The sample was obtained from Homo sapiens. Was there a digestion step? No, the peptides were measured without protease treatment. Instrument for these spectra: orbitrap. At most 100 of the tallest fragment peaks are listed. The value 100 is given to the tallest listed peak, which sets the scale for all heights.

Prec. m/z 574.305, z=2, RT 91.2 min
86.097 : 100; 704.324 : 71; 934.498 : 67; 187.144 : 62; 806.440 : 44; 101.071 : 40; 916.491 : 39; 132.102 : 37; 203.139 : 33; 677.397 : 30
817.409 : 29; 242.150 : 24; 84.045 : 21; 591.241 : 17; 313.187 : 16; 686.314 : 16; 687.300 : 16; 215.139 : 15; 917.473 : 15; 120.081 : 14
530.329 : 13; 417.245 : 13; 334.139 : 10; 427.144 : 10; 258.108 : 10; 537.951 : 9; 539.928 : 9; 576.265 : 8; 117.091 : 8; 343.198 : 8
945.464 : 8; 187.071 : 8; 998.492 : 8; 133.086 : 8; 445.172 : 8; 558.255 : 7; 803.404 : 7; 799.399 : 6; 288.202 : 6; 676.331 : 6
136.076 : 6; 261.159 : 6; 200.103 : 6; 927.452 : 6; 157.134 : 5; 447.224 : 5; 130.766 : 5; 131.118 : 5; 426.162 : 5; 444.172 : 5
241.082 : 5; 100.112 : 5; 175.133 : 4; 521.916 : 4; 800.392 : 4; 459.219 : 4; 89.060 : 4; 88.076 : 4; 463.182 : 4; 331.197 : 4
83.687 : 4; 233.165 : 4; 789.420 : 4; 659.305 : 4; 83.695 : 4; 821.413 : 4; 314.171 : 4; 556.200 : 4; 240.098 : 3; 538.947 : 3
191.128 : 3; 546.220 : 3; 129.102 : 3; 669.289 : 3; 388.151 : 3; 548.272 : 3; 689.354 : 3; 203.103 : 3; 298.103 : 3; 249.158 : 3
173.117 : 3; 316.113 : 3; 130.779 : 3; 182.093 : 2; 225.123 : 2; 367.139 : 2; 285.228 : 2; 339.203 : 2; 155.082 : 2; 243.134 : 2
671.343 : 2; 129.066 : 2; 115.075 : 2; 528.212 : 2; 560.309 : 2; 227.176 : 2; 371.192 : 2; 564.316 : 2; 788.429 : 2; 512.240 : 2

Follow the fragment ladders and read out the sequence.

Neutral mass 1146.595 Da (precursor m/z 574.305, 2+).

y series, reading in from the C-terminus, initial value water plus a proton (19.018):
y1 132.102: +113.084 = L/I
y2 203.139: +71.037 = A
y3 331.197: +128.058 = Q
From the last y ion up to MH+: 816.41 = residues left unassigned

The b ions, taken from the N-terminus, build up from a proton (1.007):
b2 258.108: +257.101 = a gap (could be A + W, or E + Q, in either order)
b? 444.172: +186.064 = a gap (could be W, or A + D, or E + G, in either order)
b? 591.241: +147.069 = F
b? 704.324: +113.083 = L/I
b? 817.409: +113.085 = L/I
b? 945.464: +128.055 = Q
Going from the last b ion to the whole peptide (MH+ minus water): 184.13 = a gap (could be A + L/I, in either order)

What the steps support is {257.101}{186.064}FLLQAL; they leave the rest open. L is written for L/I.

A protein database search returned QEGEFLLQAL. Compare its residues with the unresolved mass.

QE accounts for the 257.101 gap (calc. 257.101).
GE accounts for the 186.064 gap (calc. 186.064).
The peptide's calculated mass is 1146.592 Da.

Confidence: 99%
Peak labels: 132.102 is y1 +L; 203.139 is y2 +A; 331.197 is y3 +Q; 258.108 is b2 +QE; 444.172 is b4 +GE; 591.241 is b5 +F; 704.324 is b6 +L; 817.409 is b7 +L; 945.464 is b8 +Q; 313.187 is y3-H2O; 314.171 is y3-NH3; 240.098 is b2-H2O; 241.082 is b2-NH3; 298.103 is b3-NH3; 426.162 is b4-H2O; 427.144 is b4-NH3; 686.314 is b6-H2O; 687.300 is b6-NH3; 799.399 is b7-H2O; 927.452 is b8-H2O; 998.492 is b9-H2O; 101.071 is a1; 676.331 is a6; 917.473 is a8; 187.071 is internal EG; 200.103 is internal QA; 227.176 is internal LL; 233.165 is internal FL-CO; 242.150 is internal LQ; 261.159 is internal FL; 316.113 is internal EGE; 334.139 is internal GEF; 447.224 is internal GEFL; 463.182 is internal EGEF; 84.045 is imm. E-H2O; 86.097 is imm. L/I; 120.081 is imm. F